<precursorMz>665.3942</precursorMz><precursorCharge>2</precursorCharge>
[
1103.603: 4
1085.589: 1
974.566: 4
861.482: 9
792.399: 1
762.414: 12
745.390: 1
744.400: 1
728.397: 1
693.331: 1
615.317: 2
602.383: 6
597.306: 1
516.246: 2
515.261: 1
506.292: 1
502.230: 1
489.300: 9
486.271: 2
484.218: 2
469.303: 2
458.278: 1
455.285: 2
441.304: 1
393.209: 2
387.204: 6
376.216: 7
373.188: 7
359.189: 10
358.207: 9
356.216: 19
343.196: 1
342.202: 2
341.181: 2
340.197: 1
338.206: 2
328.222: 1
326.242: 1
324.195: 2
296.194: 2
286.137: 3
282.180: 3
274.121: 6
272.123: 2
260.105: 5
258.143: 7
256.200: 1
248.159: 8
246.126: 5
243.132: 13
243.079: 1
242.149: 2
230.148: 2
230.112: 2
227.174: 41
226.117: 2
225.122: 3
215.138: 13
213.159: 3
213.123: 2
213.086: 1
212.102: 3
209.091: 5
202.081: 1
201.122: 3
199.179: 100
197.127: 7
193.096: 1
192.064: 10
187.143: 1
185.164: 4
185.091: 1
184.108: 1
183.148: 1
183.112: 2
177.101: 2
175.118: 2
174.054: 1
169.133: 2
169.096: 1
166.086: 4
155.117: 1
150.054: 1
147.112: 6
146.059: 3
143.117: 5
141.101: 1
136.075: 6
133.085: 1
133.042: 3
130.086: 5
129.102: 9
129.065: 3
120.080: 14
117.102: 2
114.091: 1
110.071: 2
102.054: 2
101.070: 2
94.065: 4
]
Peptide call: LIEIVC[+57.0215]LIQTK
ID confidence: 99%
PTMs: carbamidomethylation on C6
Chemical formula: C60H108N14O17S
Theoretical neutral mass: 1328.7738 Da
Error: +0.1 ppm
Share of listed intensity explained: 73%
Cleavages seen: 9 of 10
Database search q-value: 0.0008
Fragment ions:
a2: 199.179
b2: 227.174
b3: 356.216
IE-28 internal: 215.138
IE internal: 243.132
y6: 762.414
y3-17: 359.189
y7: 861.482
y4: 489.300
y1-18: 129.102
y3-18: 358.207
y2: 248.159
y3: 376.216
IVC[+57.0215] internal: 373.188
y5: 602.383
C[+57.0215]L internal: 274.121
C[+57.0215]LI internal: 387.204
y1: 147.112
y1-17: 130.086
C[+57.0215]L-28 internal: 246.126
VC[+57.0215] internal: 260.105
y9: 1103.603
IV-28 internal: 185.164
y8: 974.566
QT-18 internal: 212.102
Imm-C(cam): 133.042
IE-18 internal: 225.122
IV internal: 213.159
IQ internal: 242.149
IVC[+57.0215]L internal: 486.271
Imm-E: 102.054
Imm-Q: 101.070
EIV internal: 342.202
y2-18: 230.148
IEIV internal: 455.285
b4: 469.303
b3-18: 338.206
QT internal: 230.112
a3: 328.222
y6-17: 745.390
EIVC[+57.0215] internal: 502.230
IQT internal: 343.196
y6-18: 744.400
a4: 441.304
C[+57.0215]LIQ internal: 515.261
b6: 728.397
y9-18: 1085.589

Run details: Proteins were proteolysed with trypsin. Ions fragmented via HCD.